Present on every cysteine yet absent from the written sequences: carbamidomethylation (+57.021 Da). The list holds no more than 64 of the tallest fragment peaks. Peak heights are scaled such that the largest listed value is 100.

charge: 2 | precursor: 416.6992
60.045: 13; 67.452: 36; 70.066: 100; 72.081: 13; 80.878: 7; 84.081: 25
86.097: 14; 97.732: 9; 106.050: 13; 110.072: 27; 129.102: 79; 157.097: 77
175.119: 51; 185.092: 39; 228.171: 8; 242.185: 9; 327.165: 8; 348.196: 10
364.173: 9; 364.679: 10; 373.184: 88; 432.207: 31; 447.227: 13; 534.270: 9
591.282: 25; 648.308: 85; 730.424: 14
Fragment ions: y1 (175.119), y5 (447.227), y6 (534.270), y7 (591.282), y8 (648.308), y9^2+ (373.184), b2 (185.092), y9-H2O^2+ (364.173), a1 (60.045), a2 (157.097), imm(P) (70.066)
Top candidate: SPGGSGGASR
Confidence: firm
Modifications: none; Chemical formula: C31H53N13O14; Theoretical neutral mass: 831.3835 Da; Explained intensity: 62%; Bonds covered: 6 of 9; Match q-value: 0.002; Observed mass: 831.384 Da; Residues the ladder does not order: G6-S9

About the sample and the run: Sample source (organism): Homo sapiens. The sample: strain: M9-ENL1; material: cell lysate; extract: neutravidin pull-down with biotinylated micheliolide probe. Digest: trypsin. Acquisition: HCD on Q Exactive Plus.